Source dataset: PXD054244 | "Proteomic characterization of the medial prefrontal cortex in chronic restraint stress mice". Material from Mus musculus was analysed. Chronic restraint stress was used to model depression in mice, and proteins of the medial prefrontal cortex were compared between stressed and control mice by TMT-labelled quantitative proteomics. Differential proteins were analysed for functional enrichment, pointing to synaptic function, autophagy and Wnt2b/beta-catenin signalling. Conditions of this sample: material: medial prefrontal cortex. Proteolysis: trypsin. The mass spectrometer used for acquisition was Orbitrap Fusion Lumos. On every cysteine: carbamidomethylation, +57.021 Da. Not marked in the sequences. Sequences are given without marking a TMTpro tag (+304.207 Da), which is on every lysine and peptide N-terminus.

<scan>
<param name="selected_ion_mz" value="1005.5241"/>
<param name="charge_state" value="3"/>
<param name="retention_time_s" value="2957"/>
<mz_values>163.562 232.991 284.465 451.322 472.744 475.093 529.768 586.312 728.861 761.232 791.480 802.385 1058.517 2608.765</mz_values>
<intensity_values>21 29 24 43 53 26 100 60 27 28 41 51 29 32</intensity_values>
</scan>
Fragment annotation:
y1: 451.322
b5^2: 472.744
b6^2: 529.768
b7^2: 586.312
b10-H2O^2: 728.861
b11^2: 802.385
b6: 1058.517
Rank 1: HMELENISSEEVVELEYVEK, probability 0.90
Modifications: only the fixed ones; Chemical formula: C120[13C]14H214N26[15N]4O45S; Precursor mass error: +1.8 ppm; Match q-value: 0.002; Neutral mass: 3013.550 Da